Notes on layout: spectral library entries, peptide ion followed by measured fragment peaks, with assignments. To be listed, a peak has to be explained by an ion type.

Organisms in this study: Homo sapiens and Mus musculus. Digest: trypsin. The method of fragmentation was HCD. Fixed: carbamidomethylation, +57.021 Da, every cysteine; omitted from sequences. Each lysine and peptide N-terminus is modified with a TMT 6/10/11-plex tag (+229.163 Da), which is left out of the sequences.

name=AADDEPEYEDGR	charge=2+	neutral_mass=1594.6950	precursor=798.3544
- 112.087 (2) "imm. R-NH3"
- 136.076 (9) "imm. Y"
- 157.109 (2) "y1-H2O"
- 158.092 (10) "y1-NH3"
- 175.119 (12) "y1"
- 199.107 (2) "int(EP-CO)"
- 215.114 (9) "y2-NH3"
- 227.103 (8) "int(EP)"
- 230.170 (36) "cleaved tag"
- 232.140 (100) "y2"
- 245.077 (1) "int(DE)"
- 265.119 (3) "int(EY-CO)"
- 273.212 (14) "a1"
- 293.114 (2) "int(EY)"
- 301.207 (20) "b1"
- 330.141 (6) "y3-NH3"
- 344.250 (4) "a2"
- 347.168 (14) "y3"
- 372.245 (9) "b2"
- 390.164 (3) "int(PEY)"
- 408.141 (2) "int(YED)"
- 459.183 (1) "y4-NH3"
- 476.211 (2) "y4"
- 487.271 (30) "b3"
- 519.211 (4) "int(EPEY)"
- 602.298 (61) "b4"
- 622.241 (1) "y5-NH3"
- 634.235 (5) "int(PEYED)"
- 639.272 (17) "y5"
- 703.344 (10) "a5"
- 713.335 (1) "b5-H2O"
- 731.340 (43) "b5"
- 768.316 (2) "y6"
- 789.352 (5) "prec-H2O^2"
- 828.395 (2) "b6"
- 848.342 (4) "y7-NH3"
- 865.366 (39) "y7"
- 929.439 (6) "a7"
- 939.424 (3) "b7-H2O"
- 957.434 (20) "b7"
- 976.398 (8) "y8-H2O"
- 994.409 (29) "y8"
- 1109.435 (17) "y9"
- 1120.498 (6) "b8"
- 1207.428 (2) "y10-NH3"
- 1224.471 (4) "y10"
- 1249.540 (4) "b9"
- 1295.501 (9) "y11"
- 1364.569 (11) "b10"
Match confidence: 99%

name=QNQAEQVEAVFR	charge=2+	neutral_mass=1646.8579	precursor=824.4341
- 120.081 (13) "imm. F"
- 158.092 (8) "y1-NH3"
- 175.119 (44) "y1"
- 201.087 (6) "int(AE)"
- 228.136 (4) "int(QV)"
- 229.118 (6) "int(VE)"
- 230.170 (100) "cleaved tag"
- 240.097 (4) "int(EQ-H2O)"
- 243.108 (6) "int(NQ)"
- 247.143 (4) "int(VF)"
- 258.109 (6) "int(EQ)"
- 300.156 (4) "int(VEA)"
- 305.161 (29) "y2-NH3"
- 322.187 (10) "y2"
- 329.145 (4) "int(QAE)"
- 330.234 (32) "a1"
- 357.177 (5) "int(EQV)"
- 358.229 (41) "b1"
- 404.226 (4) "y3-NH3"
- 421.256 (7) "y3"
- 428.212 (4) "int(AEQV)"
- 444.277 (7) "a2"
- 472.274 (24) "b2"
- 492.294 (46) "y4"
- 572.337 (12) "a3"
- 600.332 (28) "b3"
- 621.329 (6) "y5"
- 643.370 (5) "a4"
- 654.349 (4) "b4-NH3"
- 671.368 (29) "b4"
- 720.407 (9) "y6"
- 772.413 (5) "a5"
- 783.378 (3) "b5-NH3"
- 800.411 (37) "b5"
- 815.429 (6) "prec-H2O^2"
- 815.924 (41) "prec-NH3^2"
- 848.466 (21) "y7"
- 900.472 (6) "a6"
- 910.469 (4) "b6-H2O"
- 911.437 (5) "b6-NH3"
- 928.470 (45) "b6"
- 977.509 (13) "y8"
- 1010.517 (4) "b7-NH3"
- 1027.539 (13) "b7"
- 1048.543 (23) "y9"
- 1156.584 (23) "b8"
- 1159.568 (5) "y10-NH3"
- 1176.600 (10) "y10"
- 1210.598 (5) "b9-NH3"
- 1227.613 (17) "b9"
- 1273.620 (9) "y11-NH3"
- 1290.642 (34) "y11"
- 1326.691 (10) "b10"
Match confidence: 99%

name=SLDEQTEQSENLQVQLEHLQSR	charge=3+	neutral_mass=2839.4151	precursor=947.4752
- 110.071 (24) "imm. H"
- 175.120 (20) "y1"
- 199.072 (18) "int(SE-H2O)"
- 200.140 (21) "int(NL-CO)"
- 213.087 (12) "int(TE-H2O)"
- 216.098 (8) "int(QS)"
- 217.082 (18) "int(SE)"
- 223.156 (8) "int(HL-CO)"
- 228.135 (13) "int(NL)"
- 230.171 (64) "cleaved tag"
- 231.098 (9) "int(TE)"
- 242.151 (18) "int(LQ)"
- 244.094 (10) "int(EN)"
- 251.152 (14) "int(HL)"
- 262.151 (17) "y2"
- 317.202 (21) "b1"
- 356.196 (12) "int(NLQ)"
- 380.196 (14) "int(LEH)"
- 390.212 (32) "y3"
- 430.289 (20) "b2"
- 503.298 (30) "y4"
- 545.317 (95) "b3"
- 546.308 (10) "y9-H2O^2"
- 623.332 (9) "y5-NH3"
- 640.357 (61) "y5"
- 646.365 (21) "a4"
- 674.362 (64) "b4"
- 769.403 (35) "y6"
- 802.420 (100) "b5"
- 882.491 (44) "y7"
- 885.464 (23) "b6-H2O"
- 886.448 (13) "b6-NH3"
- 903.470 (59) "b6"
- 993.528 (14) "y8-NH3"
- 1004.519 (15) "a7"
- 1010.547 (66) "y8"
- 1014.507 (17) "b7-H2O"
- 1015.497 (16) "b7-NH3"
- 1032.517 (78) "b7"
- 1109.612 (63) "y9"
- 1160.581 (20) "b8"
- 1161.591 (22) "b8 isotope"
- 1220.658 (23) "y10-NH3"
- 1237.677 (36) "y10"
- 1247.619 (12) "b9"
- 1376.649 (12) "b10"
- 1490.690 (14) "b11"
Match confidence: 99%

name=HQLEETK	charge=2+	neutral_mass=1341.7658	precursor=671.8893
- 110.071 (8) "imm. H"
- 230.170 (100) "cleaved tag"
- 339.234 (13) "a1"
- 367.229 (36) "b1"
- 376.275 (31) "y1"
- 477.324 (20) "y2"
- 495.289 (25) "b2"
- 606.371 (13) "y3"
- 608.370 (11) "b3"
- 663.377 (15) "prec-NH3^2"
- 735.413 (17) "y4"
- 737.414 (11) "b4"
- 848.495 (16) "y5"
- 866.456 (11) "b5"
- 959.521 (9) "y6-NH3"
- 976.546 (17) "y6"
Match confidence: 99%